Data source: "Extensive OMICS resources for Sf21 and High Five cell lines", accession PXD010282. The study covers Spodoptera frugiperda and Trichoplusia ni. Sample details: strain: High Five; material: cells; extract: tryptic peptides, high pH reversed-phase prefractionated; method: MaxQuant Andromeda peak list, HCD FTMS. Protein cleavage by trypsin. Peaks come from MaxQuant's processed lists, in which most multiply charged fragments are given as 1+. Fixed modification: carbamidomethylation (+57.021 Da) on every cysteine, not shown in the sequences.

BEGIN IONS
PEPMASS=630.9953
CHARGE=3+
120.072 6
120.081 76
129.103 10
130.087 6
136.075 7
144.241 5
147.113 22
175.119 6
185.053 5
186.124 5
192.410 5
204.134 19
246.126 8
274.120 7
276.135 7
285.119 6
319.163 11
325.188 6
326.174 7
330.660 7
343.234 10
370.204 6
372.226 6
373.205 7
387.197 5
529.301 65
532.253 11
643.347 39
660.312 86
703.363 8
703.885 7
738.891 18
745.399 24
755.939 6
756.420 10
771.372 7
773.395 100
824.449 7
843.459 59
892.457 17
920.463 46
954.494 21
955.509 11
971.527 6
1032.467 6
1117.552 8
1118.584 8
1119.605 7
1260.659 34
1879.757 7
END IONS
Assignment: PRYDQLFQSLNPIDGK
Confidence: confident, 99%
PTMs: none
Molecular formula: C85H131N23O26
Monoisotopic mass: 1889.9636 Da
Matched intensity: 77%
Bonds covered: 11 of 15
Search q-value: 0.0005
Source protein: EH domain-containing protein 3 (LOC113499725, A0A7E5W7A8)
Order not fixed by the main ion series: P1-D4, P12-I13
Assignments: y1 +K (147.11), y2 +G (204.13), y3 +D (319.16), y5 +PI (529.30), y6 +N (643.35), y7 +L (756.42), y8 +S (843.46), y9 +Q (971.53), y10 +F (1118.58), b4 (532.25), b5 +Q (660.31), b5^2 (330.66), b6 +L (773.40), b6^2 (387.20), b7 +F (920.46), y1-18 (129.10), y1-17 (130.09), y2-18 (186.12), y7-17^2 (370.20), y9-17 (954.49), b9-18 (1117.55), a6 (745.40), internal FQ (276.14), internal LNP (325.19), internal PID (326.17), immonium F (120.08), immonium Y (136.08)